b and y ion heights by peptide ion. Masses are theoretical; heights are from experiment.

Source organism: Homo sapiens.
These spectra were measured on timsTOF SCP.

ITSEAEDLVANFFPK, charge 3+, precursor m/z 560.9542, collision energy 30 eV
244.166 = 999 [y2]
391.234 = 608 [y3]
538.302 = 652 [y4]
652.345 = 311 [y5]
723.382 = 420 [y6]
746.320 = 615 [b7]
822.451 = 644 [y7]
1250.642 = 268 [y11]

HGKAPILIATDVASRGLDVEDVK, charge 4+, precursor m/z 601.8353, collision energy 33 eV
246.140 = 734 [b5++]
323.183 = 849 [b3]
359.224 = 999 [b7++]
361.208 = 752 [y3]
394.220 = 530 [b4]
415.766 = 566 [b8++]
490.251 = 367 [y4]
491.272 = 620 [b5]
559.296 = 897 [y10++]
589.319 = 493 [y5]
594.815 = 686 [y11++]
604.357 = 530 [b6]
701.862 = 650 [y13++]
704.346 = 319 [y6]
717.441 = 391 [b7]
752.386 = 644 [y14++]
787.905 = 512 [y15++]
817.430 = 433 [y7]
830.525 = 283 [b8]
844.447 = 518 [y16++]
900.989 = 800 [y17++]
958.042 = 662 [b19++]
1117.636 = 343 [b11]

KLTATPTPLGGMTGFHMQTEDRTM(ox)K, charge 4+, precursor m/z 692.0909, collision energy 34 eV
242.186 = 350 [b2]
306.689 = 255 [b6++]
357.213 = 999 [b7++]
405.740 = 430 [b8++]
414.271 = 230 [b4]
515.319 = 695 [b5]
551.297 = 206 [y4]
578.260 = 412 [y9++]
612.372 = 261 [b6]
635.347 = 191 [b13++]
646.790 = 317 [y10++]
666.324 = 203 [y5]
713.419 = 735 [b7]
748.835 = 455 [y12++]
799.359 = 544 [y13++]
810.472 = 154 [b8]
864.879 = 200 [y14++]
893.389 = 166 [y15++]
896.414 = 267 [y7]
921.900 = 553 [y16++]
923.556 = 138 [b9]
978.442 = 283 [y17++]
1026.969 = 258 [y18++]
1037.599 = 148 [b11]
1050.516 = 390 [b20++]
1126.019 = 476 [y20++]
1168.639 = 163 [b12]